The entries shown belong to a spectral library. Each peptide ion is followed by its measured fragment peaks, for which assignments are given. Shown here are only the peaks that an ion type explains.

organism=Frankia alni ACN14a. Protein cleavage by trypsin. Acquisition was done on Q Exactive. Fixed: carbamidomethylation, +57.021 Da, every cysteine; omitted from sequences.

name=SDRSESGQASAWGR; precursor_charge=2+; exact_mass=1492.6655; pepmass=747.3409
          mz       I(rel)          Ion
======================================
      159.09           20       imm. W
      175.12           40           y1
      215.11            5       y2-NH3
      342.14            5       b3-NH3
      359.17           17           b3
      401.19           18       y3-NH3
      418.21            6           y3
      489.25            6           y4
      575.24           10           b5
      637.80           15    y12-NH3²⁺
      646.31           96        y12²⁺
      646.81          100    y12²⁺ M+1
      738.34           39 precursor-H2O²⁺
      738.84           45 precursor-H2O²⁺ M+1
      832.40           10           y8
      919.43           26           y9
     1048.47           15          y10
     1076.45           21          b11
     1135.50           20          y11
Chance of being right: 0.99